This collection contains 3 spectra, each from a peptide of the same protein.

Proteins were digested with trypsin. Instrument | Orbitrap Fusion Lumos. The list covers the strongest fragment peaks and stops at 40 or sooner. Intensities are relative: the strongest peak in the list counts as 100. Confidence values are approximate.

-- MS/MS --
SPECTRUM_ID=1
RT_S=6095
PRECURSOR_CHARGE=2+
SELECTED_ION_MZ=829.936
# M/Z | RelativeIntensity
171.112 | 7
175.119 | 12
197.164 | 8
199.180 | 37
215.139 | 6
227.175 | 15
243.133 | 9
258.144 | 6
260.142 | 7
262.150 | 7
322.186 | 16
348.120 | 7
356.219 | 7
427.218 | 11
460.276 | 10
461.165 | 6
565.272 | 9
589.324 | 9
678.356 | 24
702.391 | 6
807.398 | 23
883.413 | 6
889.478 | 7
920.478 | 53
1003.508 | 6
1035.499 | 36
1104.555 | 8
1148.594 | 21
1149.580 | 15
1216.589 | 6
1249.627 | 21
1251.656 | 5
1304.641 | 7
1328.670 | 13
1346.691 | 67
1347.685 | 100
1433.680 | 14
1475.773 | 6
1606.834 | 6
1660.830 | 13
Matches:
1. LIEAQTDWLEALEK | 99%
Peak labels: {"y4": 460.276, "y5": 589.324, "y8": 1003.508, "y9": 1104.555, "b2": 227.175, "b3": 356.219, "y2-H2O": 258.144, "a2": 199.180}
Probably mixed in: KIEFDSYMKPTLDLELNEFR (3+, m/z 830.09): y1 175.119, y2 322.186, y4 565.272, y5 678.356, y6 807.398, b7 883.413, y7 920.478, y9 1148.594, y11 1346.691

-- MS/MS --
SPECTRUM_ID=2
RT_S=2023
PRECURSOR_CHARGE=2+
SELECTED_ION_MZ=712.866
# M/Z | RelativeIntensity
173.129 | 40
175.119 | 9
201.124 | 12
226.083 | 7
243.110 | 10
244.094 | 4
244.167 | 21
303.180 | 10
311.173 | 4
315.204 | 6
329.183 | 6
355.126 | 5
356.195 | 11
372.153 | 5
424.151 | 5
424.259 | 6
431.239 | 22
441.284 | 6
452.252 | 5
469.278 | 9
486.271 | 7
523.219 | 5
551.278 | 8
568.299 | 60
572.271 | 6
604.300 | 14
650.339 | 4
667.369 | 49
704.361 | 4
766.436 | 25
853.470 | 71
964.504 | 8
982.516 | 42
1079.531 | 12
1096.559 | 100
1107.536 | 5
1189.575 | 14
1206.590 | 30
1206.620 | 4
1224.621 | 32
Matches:
1. SLQNESVVHQQR | 99%
Peak labels: {"y1": 175.119, "y2": 303.180, "y3": 431.239, "y4": 568.299, "y5": 667.369, "y6": 766.436, "y7": 853.470, "y8": 982.516, "y9": 1096.559, "y10": 1224.621, "b2": 201.124, "b3": 329.183, "b5": 572.271, "y4-NH3": 551.278, "y5-NH3": 650.339, "y8-H2O": 964.504, "y9-NH3": 1079.531, "y10-NH3 2+": 604.300, "b3-H2O": 311.173, "a2": 173.129, "precursor-NH3 2+": 704.361, "internal NE-H2O": 226.083, "internal QN": 243.110, "internal NE": 244.094, "internal LQN": 356.195, "internal QNE": 372.153}

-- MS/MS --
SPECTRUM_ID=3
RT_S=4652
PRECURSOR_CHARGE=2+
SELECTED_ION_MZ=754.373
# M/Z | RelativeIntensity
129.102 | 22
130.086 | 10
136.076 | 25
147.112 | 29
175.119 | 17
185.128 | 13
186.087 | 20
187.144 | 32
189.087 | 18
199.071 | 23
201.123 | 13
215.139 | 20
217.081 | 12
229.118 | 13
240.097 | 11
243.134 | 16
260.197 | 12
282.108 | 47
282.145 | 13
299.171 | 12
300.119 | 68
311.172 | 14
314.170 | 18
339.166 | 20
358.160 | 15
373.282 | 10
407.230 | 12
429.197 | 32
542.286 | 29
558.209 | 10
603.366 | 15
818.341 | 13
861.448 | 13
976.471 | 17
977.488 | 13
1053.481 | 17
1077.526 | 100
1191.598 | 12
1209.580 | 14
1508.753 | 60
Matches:
1. DTTLTDEETELIK | 99%
Peak labels: {"y1": 147.112, "y2": 260.197, "y3": 373.282, "y5": 603.366, "y7": 861.448, "y8": 976.471, "y9": 1077.526, "b2": 217.081, "y1-H2O": 129.102, "y1-NH3": 130.086, "b2-H2O": 199.071, "b3-H2O": 300.119, "a2": 189.087}

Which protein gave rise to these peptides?
Uncharacterized protein (g.34698, A0A1B6GLX9, Cuerna arida).

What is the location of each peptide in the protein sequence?
DTTLTDEETELIK (178-190), SLQNESVVHQQR (194-205), LIEAQTDWLEALEK (206-219).

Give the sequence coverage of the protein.
39 out of 289 residues (13%).